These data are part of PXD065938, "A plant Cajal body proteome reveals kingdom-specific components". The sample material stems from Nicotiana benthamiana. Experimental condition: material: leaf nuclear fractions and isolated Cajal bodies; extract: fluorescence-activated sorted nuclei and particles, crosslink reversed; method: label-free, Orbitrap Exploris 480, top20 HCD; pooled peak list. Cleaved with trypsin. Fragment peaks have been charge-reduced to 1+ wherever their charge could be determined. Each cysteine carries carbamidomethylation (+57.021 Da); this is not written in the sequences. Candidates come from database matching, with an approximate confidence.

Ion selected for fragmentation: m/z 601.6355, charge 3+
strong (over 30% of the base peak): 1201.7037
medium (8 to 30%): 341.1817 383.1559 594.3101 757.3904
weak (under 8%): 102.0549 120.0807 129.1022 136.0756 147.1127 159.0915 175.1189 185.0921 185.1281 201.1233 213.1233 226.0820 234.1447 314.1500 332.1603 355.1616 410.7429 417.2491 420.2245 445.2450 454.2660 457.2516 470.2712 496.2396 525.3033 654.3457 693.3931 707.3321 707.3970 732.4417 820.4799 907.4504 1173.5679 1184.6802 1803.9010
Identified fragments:
147.1127: y(1)
234.1447: y(2)
420.2245: y(3)
707.3321: y(6)
907.4504: y(8)
213.1233: b(2)
341.1817: b(4)
454.2660: b(5)
525.3033: b(6)
654.3457: b(7)
129.1022: y(1)-H2O
185.1281: a(2)
102.0549: imm E
159.0915: imm W
Top candidate: [Delta:H(2)C(2)]-VSAGLAENQSLSEAWSK 85%
Modified residues: an acetaldehyde adduct on the N-terminus
Theoretical neutral mass: 1801.8846 Da
Precursor error: +0.0 ppm
Cleavages seen: 10 of 16
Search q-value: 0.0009
Source protein: Photosystem II CP47 reaction center protein (psbB, Q3C1K3)
Location: 288-304
Measured neutral mass: 1801.885 Da
Order not shown by the fragments: V1-S2, A3-G4, N8-Q9, S10-L11, S12-A14